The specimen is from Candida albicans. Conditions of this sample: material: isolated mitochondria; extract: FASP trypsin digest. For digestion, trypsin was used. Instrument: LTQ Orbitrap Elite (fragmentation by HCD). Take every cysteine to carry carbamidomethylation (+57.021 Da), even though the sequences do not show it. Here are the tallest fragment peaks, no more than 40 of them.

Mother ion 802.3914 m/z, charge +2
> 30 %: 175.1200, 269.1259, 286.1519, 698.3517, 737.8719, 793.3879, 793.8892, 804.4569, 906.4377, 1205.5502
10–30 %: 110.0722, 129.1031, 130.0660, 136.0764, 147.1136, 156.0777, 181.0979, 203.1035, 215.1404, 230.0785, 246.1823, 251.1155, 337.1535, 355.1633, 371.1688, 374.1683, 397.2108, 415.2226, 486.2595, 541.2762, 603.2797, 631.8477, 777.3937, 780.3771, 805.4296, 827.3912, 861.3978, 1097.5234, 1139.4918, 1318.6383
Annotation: [(793.8892, "precursor-H2O^2+i"), (175.1200, "y_1"), (793.3879, "precursor-H2O^2"), (698.3517, "b_6"), (269.1259, "b_2-NH3"), (906.4377, "y_7"), (1205.5502, "y_10"), (737.8719, "y_12^2"), (286.1519, "b_2"), (1318.6383, "y_11"), (777.3937, "y_6"), (374.1683, "y_3-NH3"), (827.3912, "b_7"), (603.2797, "y_10^2")]
Peptide call: ERLPSDEWTVSER, probability 99%
Modifications: none; Elemental formula: C68H106N20O25; Calculated monoisotopic mass: 1602.7638 Da; Bonds covered: 6 of 12; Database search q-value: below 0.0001; Protein: Branched-chain-amino-acid aminotransferase (BAT21, A0A1D8PH42); Measured neutral mass: 1602.768 Da; Order not shown by the fragments: P4-D6, W8-E12